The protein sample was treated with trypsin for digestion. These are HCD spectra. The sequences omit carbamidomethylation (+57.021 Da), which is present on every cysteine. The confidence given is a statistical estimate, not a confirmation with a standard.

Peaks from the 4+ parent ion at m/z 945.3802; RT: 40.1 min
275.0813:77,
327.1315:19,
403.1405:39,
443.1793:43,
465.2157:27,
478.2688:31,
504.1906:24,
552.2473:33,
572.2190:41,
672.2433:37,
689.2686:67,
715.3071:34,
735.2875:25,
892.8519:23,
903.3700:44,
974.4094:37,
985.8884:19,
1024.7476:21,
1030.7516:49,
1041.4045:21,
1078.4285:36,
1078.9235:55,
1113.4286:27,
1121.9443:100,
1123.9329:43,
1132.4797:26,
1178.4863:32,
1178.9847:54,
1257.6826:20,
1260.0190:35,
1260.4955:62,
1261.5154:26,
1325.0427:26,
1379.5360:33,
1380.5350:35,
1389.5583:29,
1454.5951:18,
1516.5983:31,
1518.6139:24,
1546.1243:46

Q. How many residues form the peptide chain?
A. It has 34 residues.

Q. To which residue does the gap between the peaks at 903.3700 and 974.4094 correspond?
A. The peaks are 71.0394 apart, matching alanine (A) with residue mass 71.0371.

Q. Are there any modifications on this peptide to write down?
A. No, none to report.

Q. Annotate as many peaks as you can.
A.
mz,ion
275.0813,b2+
403.1405,b3+
443.1793,internal PSEE
465.2157,y4+
504.1906,b4+
552.2473,y5+
572.2190,internal PSEEE
672.2433,b6-NH3+
689.2686,b6+
715.3071,y6+
735.2875,internal PSEEEY
892.8519,y16++
903.3700,y8+
974.4094,y9+
985.8884,y18++
1030.7516,y28+++
1041.4045,y19-NH3++
1078.4285,y20++
1078.9235,y20++ isotope
1113.4286,b10-H2O+
1121.9443,y21++
1132.4797,y11+
1178.4863,y22++
1178.9847,y22++ isotope
1260.0190,y23++
1379.5360,y13+
1380.5350,y25-NH3++
1516.5983,y14+
1518.6139,b13-H2O+

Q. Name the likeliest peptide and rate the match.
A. NCQTNAPSEEEYLSGQADHMHSCSAAGMYSCGTK [firm]